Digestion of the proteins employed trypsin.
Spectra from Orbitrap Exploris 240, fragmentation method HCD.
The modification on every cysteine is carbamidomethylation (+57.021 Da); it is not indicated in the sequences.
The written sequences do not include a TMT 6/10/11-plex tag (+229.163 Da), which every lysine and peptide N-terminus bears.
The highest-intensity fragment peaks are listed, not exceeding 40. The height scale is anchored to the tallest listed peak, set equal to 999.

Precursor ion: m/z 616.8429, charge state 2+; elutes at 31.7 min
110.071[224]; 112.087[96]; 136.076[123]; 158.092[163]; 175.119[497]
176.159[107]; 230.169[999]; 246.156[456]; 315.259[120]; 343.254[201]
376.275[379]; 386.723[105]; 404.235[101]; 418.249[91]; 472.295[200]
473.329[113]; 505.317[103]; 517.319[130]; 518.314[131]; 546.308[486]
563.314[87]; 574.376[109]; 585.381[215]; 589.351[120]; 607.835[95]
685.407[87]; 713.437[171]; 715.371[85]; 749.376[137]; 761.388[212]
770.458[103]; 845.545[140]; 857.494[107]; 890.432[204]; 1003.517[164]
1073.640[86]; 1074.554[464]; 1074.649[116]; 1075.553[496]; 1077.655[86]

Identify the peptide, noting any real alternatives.
LELQGSNSR
Confidence in the match: high, 99%

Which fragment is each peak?
230.17 -> whole tag, 175.12 -> y(1)+, 585.38 -> b(3)+, 761.39 -> y(7)+, 890.43 -> y(8)+, 343.25 -> b(1)+, 472.30 -> b(2)+, 713.44 -> b(4)+, 158.09 -> y(1)-NH3+, 315.26 -> a(1)+, 857.49 -> b(6)+, 770.46 -> b(5)+, 112.09 -> imm R-NH3, 607.84 -> prec-H2O++